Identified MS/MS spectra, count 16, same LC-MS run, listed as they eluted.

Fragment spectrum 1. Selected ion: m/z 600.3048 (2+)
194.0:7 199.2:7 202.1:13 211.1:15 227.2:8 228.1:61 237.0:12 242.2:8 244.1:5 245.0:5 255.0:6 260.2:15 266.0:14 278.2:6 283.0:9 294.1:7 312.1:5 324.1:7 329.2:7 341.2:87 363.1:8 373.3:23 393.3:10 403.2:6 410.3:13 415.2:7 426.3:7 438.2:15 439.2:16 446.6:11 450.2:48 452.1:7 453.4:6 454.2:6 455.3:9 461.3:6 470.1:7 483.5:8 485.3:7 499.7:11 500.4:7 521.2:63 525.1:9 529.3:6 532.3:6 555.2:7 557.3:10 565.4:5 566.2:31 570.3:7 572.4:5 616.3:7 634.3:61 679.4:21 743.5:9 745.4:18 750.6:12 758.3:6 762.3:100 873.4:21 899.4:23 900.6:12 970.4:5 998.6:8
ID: SNVHQLASGMR
Reliability: near certain, 99%
Calculated monoisotopic mass: 1198.5877 Da
Intensity explained: 46%
Stretches of unproven order: S1-N2, G9-R11
Annotated peaks: 363.1: y3 | 450.2: y4 | 521.2: y5 | 634.3: y6 | 762.3: y7 | 899.4: y8 | 998.6: y9 | 499.7: y9 2+ | 202.1: b2 | 438.2: b4 | 566.2: b5 | 679.4: b6 | 616.3: y6-H2O | 745.4: y7-NH3 | 283.0: b3-H2O | 410.3: a4 or b8-H2O 2+ | 900.6: y8 iso1

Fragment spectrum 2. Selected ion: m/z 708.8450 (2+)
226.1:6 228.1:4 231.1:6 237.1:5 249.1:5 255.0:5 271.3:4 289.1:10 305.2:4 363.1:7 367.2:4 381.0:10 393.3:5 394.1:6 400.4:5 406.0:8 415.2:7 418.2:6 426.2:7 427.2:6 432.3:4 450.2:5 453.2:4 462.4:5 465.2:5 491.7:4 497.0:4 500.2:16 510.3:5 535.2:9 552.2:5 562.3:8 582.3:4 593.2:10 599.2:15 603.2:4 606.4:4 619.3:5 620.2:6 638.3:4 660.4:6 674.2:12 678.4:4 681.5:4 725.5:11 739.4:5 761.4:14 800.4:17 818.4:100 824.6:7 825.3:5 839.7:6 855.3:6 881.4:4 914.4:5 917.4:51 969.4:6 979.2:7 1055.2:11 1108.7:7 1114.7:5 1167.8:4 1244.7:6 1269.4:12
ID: FSQHVGTSFHGGR
Reliability: near certain, 99%
Calculated monoisotopic mass: 1415.6694 Da
Intensity explained: 48%
Stretches of unproven order: S2-Q3, S8-F9, G12-R13
Annotated peaks: 289.1: y3 | 426.2: y4 | 660.4: y6 | 761.4: y7 | 381.0: y7 2+ | 818.4: y8 | 917.4: y9 | 1269.4: y12 | 363.1: b3 | 500.2: b4 | 599.2: b5 | 593.2: b11 2+ | 582.3: b5-NH3 | 638.3: b6-H2O | 739.4: b7-H2O

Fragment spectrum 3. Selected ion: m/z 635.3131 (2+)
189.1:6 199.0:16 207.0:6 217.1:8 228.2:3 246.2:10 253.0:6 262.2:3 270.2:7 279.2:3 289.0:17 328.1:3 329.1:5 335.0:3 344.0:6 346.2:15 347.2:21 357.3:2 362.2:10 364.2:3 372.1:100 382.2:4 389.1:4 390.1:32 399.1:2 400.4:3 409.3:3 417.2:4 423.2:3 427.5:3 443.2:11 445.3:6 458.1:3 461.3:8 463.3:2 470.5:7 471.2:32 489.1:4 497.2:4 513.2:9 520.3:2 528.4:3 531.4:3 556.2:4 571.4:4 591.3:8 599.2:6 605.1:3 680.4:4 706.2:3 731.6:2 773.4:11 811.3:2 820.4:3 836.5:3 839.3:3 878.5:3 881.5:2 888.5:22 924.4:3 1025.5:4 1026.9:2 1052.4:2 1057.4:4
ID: MLHDNELAQAK
Reliability: very likely, 90%
Calculated monoisotopic mass: 1268.6183 Da
Intensity explained: 20%
From protein: Insulinase (Peptidase M16) family protein (CGC20_0335, A0A3S7X938)
Stretches of unproven order: M1-L2, N5-L7, A10-K11
Annotated peaks: 346.2: y3 | 417.2: y4 | 773.4: y7 | 888.5: y8 | 1025.5: y9 | 382.2: b3 | 497.2: b4 | 924.4: b8 | 1052.4: b9 | 328.1: y3-H2O | 329.1: y3-NH3 | 364.2: b3-H2O | 836.5: b7-NH3 | 217.1: a2 | 513.2: y9 2+ or y5-NH3

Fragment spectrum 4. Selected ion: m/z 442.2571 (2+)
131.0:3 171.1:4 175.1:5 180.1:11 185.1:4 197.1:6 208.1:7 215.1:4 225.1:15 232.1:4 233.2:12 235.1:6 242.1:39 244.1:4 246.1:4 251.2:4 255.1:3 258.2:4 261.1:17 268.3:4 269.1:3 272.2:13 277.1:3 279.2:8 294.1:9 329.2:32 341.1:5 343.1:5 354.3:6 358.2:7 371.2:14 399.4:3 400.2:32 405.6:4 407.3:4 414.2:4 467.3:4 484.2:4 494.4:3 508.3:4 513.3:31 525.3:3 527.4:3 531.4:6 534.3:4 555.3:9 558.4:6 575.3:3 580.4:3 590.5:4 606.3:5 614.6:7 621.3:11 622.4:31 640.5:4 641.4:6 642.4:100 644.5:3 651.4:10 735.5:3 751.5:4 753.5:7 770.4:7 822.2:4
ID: LQELAGPR
Reliability: near certain, 99%
Calculated monoisotopic mass: 882.4923 Da
Intensity explained: 53%
Stretches of unproven order: none
Annotated peaks: 175.1: y1 | 272.2: y2 | 329.2: y3 | 400.2: y4 | 513.3: y5 | 642.4: y6 | 770.4: y7 | 242.1: b2 | 371.2: b3 | 484.2: b4 | 555.3: b5 | 255.1: y2-NH3 | 225.1: b2-NH3 | 354.3: b3-NH3 | 467.3: b4-NH3 | 343.1: a3

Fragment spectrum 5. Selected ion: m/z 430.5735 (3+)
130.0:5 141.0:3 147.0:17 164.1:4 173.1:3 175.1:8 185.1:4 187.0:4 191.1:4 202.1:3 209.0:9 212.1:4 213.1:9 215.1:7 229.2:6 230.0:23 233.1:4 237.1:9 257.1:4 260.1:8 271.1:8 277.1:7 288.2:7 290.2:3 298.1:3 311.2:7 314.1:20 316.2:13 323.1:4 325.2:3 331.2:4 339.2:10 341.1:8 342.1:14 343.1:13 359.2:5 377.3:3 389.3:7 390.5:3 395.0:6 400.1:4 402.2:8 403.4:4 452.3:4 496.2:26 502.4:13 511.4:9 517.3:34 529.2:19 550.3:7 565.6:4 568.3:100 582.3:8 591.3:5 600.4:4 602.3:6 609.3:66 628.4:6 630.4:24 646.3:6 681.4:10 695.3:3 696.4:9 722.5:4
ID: HVSGDLLGGHAVK
Reliability: near certain, 99%
Calculated monoisotopic mass: 1288.6888 Da
Intensity explained: 37%
Stretches of unproven order: H1-V2, S3-D5, G9-V12
Annotated peaks: 147.0: y1 | 511.4: y5 | 568.3: y6 | 681.4: y7 | 237.1: b2 | 496.2: b5 | 609.3: b6 | 722.5: b7 | 209.0: a2

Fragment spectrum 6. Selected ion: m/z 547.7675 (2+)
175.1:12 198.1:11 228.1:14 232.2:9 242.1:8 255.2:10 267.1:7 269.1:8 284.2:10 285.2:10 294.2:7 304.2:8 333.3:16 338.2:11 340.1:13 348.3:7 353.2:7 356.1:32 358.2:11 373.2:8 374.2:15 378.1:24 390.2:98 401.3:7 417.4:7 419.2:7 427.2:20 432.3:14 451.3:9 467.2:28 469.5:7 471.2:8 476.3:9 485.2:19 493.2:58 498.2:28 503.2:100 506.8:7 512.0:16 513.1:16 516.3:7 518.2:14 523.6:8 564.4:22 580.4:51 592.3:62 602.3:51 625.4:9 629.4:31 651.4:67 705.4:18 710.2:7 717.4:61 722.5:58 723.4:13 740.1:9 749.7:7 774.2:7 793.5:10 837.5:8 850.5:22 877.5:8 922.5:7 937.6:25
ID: (pyro)-QEHDVLGTGR
Reliability: near certain, 99%
Calculated monoisotopic mass: 1093.5152 Da
Intensity explained: 42%
Stretches of unproven order: Q1-H3
Annotated peaks: 175.1: y1 | 232.2: y2 | 333.3: y3 | 390.2: y4 | 503.2: y5 | 602.3: y6 | 717.4: y7 | 378.1: b3 | 493.2: b4 | 592.3: b5 | 705.4: b6 | 353.2: b6 2+ | 432.3: b8 2+ | 485.2: y5-H2O

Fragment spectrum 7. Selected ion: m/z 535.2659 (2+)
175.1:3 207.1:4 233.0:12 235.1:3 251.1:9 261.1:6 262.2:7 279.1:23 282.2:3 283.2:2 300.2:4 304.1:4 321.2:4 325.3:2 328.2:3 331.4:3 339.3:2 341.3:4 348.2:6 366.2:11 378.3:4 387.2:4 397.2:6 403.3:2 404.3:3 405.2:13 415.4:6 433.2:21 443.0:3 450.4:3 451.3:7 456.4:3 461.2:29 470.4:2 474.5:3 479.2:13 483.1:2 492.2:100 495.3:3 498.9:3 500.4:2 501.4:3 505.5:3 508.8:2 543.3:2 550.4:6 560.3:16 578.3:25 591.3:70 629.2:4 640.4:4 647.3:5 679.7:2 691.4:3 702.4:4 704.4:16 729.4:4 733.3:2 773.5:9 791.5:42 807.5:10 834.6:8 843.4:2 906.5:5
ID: YDSLVSTER
Reliability: near certain, 99%
Calculated monoisotopic mass: 1068.5088 Da
Intensity explained: 69%
From protein: Hypothetical_protein_conserved (CGC20_1130, A0A3S7WPX1)
Stretches of unproven order: none
Annotated peaks: 175.1: y1 | 304.1: y2 | 405.2: y3 | 492.2: y4 | 591.3: y5 | 704.4: y6 | 791.5: y7 | 906.5: y8 | 279.1: b2 | 366.2: b3 | 479.2: b4 | 578.3: b5 | 773.5: y7-H2O | 261.1: b2-H2O | 348.2: b3-H2O | 461.2: b4-H2O | 560.3: b5-H2O | 647.3: b6-H2O | 251.1: a2 | 451.3: a4

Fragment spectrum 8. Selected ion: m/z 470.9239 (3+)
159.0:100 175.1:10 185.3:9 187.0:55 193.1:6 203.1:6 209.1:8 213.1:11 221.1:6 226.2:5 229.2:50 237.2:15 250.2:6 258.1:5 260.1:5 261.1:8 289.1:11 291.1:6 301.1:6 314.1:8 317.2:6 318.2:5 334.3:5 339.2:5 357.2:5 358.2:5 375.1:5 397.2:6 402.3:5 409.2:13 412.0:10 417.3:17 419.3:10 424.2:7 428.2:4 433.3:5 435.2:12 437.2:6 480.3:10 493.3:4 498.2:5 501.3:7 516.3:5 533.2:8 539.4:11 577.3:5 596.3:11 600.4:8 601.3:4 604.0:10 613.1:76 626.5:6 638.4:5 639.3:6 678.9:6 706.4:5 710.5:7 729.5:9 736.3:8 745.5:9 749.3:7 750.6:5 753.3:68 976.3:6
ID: SVFTVKPGDAPHR
Reliability: near certain, 99%
Calculated monoisotopic mass: 1409.7415 Da
Intensity explained: 40%
From protein: 60S ribosomal protein L6 (CGC20_11040, A0A3Q8IAA6)
Stretches of unproven order: S1-V2, V5-K6, P7-D9, P11-H12
Annotated peaks: 175.1: y1 | 409.2: y3 | 480.3: y4 | 749.3: y7 | 375.1: y7 2+ | 539.4: y10 2+ | 613.1: y11 2+ | 187.0: b2 | 334.3: b3 | 435.2: b4 | 577.3: y5-H2O | 516.3: b5-H2O | 159.0: a2

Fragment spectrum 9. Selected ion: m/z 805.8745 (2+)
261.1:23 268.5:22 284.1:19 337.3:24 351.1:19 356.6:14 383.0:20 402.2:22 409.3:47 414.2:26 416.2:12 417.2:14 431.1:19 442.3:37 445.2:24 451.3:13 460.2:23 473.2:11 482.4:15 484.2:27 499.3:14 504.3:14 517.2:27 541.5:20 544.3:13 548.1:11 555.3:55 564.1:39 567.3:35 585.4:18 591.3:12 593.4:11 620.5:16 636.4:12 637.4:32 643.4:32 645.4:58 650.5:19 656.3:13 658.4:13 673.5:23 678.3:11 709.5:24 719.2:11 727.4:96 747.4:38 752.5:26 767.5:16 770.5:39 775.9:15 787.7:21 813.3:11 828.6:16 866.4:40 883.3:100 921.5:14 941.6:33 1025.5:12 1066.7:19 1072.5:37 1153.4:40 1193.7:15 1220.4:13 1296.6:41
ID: APEGAETAGVHATEEAA
Reliability: very likely, 90%
Calculated monoisotopic mass: 1609.7220 Da
Intensity explained: 25%
Stretches of unproven order: P2-A5, A12-A17
Annotated peaks: 591.3: y6 | 414.2: y8 2+ | 593.4: y12 2+ | 770.5: y16 2+ | 555.3: b6 | 656.3: b7 | 727.4: b8 | 883.3: b10 | 337.3: b4-H2O | 709.5: b8-H2O

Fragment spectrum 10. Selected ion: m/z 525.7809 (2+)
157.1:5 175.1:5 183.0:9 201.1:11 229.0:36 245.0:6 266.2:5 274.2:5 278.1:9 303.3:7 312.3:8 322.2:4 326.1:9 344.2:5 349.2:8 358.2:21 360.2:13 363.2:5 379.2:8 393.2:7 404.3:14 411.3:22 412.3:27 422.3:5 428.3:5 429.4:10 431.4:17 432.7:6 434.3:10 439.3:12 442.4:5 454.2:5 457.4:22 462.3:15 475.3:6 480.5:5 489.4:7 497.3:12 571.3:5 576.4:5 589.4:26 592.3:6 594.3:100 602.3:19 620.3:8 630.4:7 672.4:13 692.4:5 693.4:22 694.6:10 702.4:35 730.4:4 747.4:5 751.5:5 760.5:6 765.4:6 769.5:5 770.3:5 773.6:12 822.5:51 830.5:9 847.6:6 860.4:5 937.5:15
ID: LDEVYANVK
Reliability: near certain, 99%
Calculated monoisotopic mass: 1049.5393 Da
Intensity explained: 47%
Stretches of unproven order: N7-K9
Annotated peaks: 360.2: y3 | 431.4: y4 | 594.3: y5 | 693.4: y6 | 822.5: y7 | 937.5: y8 | 229.0: b2 | 358.2: b3 | 457.4: b4 | 620.3: b5 | 576.4: y5-H2O | 439.3: b4-H2O | 602.3: b5-H2O | 201.1: a2 | 592.3: a5 | 694.6: y6 iso1

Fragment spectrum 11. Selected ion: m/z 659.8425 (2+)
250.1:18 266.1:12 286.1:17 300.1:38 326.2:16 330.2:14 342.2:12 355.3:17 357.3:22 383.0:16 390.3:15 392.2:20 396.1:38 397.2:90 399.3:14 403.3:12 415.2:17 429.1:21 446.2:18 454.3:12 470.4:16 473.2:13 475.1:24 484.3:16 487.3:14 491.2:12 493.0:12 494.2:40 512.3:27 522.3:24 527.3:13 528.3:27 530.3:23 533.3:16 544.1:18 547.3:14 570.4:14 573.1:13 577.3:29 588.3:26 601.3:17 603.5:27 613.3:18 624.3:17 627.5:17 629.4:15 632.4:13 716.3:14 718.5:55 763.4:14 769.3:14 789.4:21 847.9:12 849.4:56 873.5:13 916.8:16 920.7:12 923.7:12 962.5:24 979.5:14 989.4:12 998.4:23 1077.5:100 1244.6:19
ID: LKDLMDEAVER
Reliability: near certain, 99%
Calculated monoisotopic mass: 1317.6599 Da
Intensity explained: 23%
Stretches of unproven order: L1-K2, D6-A8, V9-R11
Annotated peaks: 403.3: y3 | 718.5: y6 | 849.4: y7 | 962.5: y8 | 1077.5: y9 | 357.3: b3 | 470.4: b4 | 603.5: y5 or y10 2+

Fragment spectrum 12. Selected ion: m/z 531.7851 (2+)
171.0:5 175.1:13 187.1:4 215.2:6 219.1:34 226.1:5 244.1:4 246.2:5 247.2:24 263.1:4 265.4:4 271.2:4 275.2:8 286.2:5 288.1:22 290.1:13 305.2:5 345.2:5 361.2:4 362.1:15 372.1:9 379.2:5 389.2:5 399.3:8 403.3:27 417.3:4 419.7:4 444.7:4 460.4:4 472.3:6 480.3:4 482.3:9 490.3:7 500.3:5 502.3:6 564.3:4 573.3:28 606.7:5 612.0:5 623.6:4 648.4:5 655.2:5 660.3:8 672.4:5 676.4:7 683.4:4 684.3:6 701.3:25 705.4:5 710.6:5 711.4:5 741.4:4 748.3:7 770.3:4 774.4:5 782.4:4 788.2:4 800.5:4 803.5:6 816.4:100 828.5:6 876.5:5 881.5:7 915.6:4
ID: FVDQGLIDR
Reliability: near certain, 99%
Calculated monoisotopic mass: 1061.5506 Da
Intensity explained: 53%
Stretches of unproven order: F1-V2, G5-L6
Annotated peaks: 175.1: y1 | 290.1: y2 | 403.3: y3 | 573.3: y5 | 701.3: y6 | 816.4: y7 | 247.2: b2 | 362.1: b3 | 490.3: b4 | 660.3: b6 | 683.4: y6-H2O | 684.3: y6-NH3 | 472.3: b4-H2O | 219.1: a2

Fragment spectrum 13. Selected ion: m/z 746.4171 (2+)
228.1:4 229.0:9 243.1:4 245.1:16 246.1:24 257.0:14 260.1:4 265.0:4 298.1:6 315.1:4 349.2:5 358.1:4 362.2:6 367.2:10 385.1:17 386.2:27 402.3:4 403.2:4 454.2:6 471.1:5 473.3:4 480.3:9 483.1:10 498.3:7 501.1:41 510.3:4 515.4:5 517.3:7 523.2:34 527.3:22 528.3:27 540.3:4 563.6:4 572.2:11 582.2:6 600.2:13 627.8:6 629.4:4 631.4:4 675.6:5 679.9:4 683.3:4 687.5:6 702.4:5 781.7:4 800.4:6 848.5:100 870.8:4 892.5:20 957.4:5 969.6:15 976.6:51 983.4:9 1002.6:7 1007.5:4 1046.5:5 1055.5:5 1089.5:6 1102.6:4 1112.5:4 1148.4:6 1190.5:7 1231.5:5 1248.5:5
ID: TSITIKPLDGQYR
Reliability: very likely, 90%
Calculated monoisotopic mass: 1490.8093 Da
Intensity explained: 39%
Stretches of unproven order: T1-T4, P7-D9, G10-R13
Annotated peaks: 523.2: y4 | 848.5: y7 | 976.6: y8 | 1089.5: y9 | 403.2: b4 | 969.6: b9 | 367.2: y6-H2O 2+ | 385.1: b4-H2O | 386.2: b4-NH3 | 498.3: b5-H2O

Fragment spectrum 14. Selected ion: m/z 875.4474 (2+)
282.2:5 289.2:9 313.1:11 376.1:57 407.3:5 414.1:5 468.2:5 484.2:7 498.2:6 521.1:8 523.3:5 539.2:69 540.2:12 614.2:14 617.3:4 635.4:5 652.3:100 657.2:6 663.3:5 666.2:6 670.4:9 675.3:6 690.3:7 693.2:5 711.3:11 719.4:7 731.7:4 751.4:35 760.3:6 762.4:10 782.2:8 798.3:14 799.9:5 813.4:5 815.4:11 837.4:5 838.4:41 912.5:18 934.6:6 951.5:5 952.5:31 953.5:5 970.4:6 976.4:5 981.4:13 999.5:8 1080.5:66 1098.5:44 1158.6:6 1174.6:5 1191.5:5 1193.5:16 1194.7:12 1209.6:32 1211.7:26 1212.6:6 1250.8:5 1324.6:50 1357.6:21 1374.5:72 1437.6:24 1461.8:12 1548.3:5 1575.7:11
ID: AIQLDEQNSVLYSNR
Reliability: near certain, 99%
Calculated monoisotopic mass: 1748.8693 Da
Intensity explained: 81%
From protein: Stress-induced protein 1 (CGC20_22930, Q4JHN0)
Stretches of unproven order: A1-Q3
Annotated peaks: 289.2: y2 | 376.1: y3 | 539.2: y4 | 652.3: y5 | 751.4: y6 | 838.4: y7 | 952.5: y8 | 1080.5: y9 | 1209.6: y10 | 1324.6: y11 | 1437.6: y12 | 719.4: y12 2+ | 313.1: b3 | 670.4: b6 | 798.3: b7 | 912.5: b8 | 999.5: b9 | 1098.5: b10 | 1211.7: b11 | 1374.5: b12 | 1461.8: b13 | 1575.7: b14 | 521.1: y4-H2O | 635.4: y5-NH3 | 1191.5: y10-H2O | 523.3: b5-H2O | 981.4: b9-H2O | 1193.5: b11-H2O | 1357.6: b12-NH3 | 540.2: y4 iso1 | 953.5: y8 iso1 | 1212.6: b11 iso1

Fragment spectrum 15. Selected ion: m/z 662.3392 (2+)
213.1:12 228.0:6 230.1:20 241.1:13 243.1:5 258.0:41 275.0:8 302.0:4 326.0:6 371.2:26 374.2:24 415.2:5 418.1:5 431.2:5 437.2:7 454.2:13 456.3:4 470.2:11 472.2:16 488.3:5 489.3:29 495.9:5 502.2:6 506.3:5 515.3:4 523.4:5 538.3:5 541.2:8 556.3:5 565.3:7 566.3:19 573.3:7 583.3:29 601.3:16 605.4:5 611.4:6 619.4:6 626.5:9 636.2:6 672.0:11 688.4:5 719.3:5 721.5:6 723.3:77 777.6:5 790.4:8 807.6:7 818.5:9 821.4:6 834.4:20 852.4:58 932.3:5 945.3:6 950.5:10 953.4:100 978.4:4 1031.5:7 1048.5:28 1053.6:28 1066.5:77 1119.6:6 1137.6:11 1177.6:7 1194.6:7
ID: WALTEAYDVQK
Reliability: near certain, 99%
Calculated monoisotopic mass: 1322.6507 Da
Intensity explained: 70%
Stretches of unproven order: A6-Y7
Annotated peaks: 275.0: y2 | 374.2: y3 | 489.3: y4 | 723.3: y6 | 852.4: y7 | 953.4: y8 | 1066.5: y9 | 1137.6: y10 | 258.0: b2 | 371.2: b3 | 472.2: b4 | 601.3: b5 | 950.5: b8 | 1177.6: b10 | 834.4: y7-H2O | 1048.5: y9-H2O | 1119.6: y10-H2O | 241.1: b2-NH3 | 454.2: b4-H2O | 583.3: b5-H2O | 932.3: b8-H2O | 1031.5: b9-H2O | 230.1: a2 | 573.3: a5

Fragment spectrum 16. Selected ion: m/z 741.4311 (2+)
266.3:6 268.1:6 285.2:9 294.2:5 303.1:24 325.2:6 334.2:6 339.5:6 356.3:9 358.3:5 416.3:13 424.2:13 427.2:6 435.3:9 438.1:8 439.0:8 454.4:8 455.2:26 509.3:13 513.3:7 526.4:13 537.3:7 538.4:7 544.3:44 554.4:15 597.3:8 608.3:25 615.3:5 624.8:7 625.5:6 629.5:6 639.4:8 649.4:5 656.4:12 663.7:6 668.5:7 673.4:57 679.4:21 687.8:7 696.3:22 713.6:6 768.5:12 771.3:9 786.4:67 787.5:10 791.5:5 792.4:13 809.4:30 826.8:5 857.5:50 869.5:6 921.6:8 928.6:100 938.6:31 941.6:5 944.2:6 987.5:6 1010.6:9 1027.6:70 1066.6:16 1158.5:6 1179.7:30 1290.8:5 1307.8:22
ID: GIANVVAALEQLQR
Reliability: near certain, 99%
Calculated monoisotopic mass: 1480.8362 Da
Intensity explained: 80%
Stretches of unproven order: G1-N4
Annotated peaks: 303.1: y2 | 416.3: y3 | 544.3: y4 | 673.4: y5 | 786.4: y6 | 857.5: y7 | 928.6: y8 | 1027.6: y9 | 356.3: b4 | 455.2: b5 | 554.4: b6 | 625.5: b7 | 696.3: b8 | 809.4: b9 | 938.6: b10 | 1066.6: b11 | 1179.7: b12 | 1307.8: b13 | 285.2: y2-H2O | 768.5: y6-H2O | 1010.6: y9-NH3 | 438.1: b5-NH3 | 537.3: b6-NH3 | 608.3: b7-NH3 | 679.4: b8-NH3 | 791.5: b9-H2O | 792.4: b9-NH3 | 921.6: b10-NH3 | 1290.8: b13-NH3 | 427.2: a5 | 526.4: a6 | 597.3: a7 | 668.5: a8 | 656.4: y12 2+ or y5-NH3 | 787.5: y6 iso1

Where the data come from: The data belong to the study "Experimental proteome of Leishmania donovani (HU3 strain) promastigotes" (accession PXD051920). The sample under study is from Leishmania donovani. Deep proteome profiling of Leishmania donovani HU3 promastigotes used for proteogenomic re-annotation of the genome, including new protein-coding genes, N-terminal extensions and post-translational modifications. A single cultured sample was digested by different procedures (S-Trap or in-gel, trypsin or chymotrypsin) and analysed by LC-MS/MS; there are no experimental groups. Recorded for this sample: strain: HU3; material: promastigote cells; time: mid-logarithmic growth phase; medium: RPMI with 10% fetal bovine serum and hemin. Digestion: trypsin. The instrument in this experiment was LTQ Orbitrap Velos. Fragment masses are of low resolution, good to about 0.5 m/z.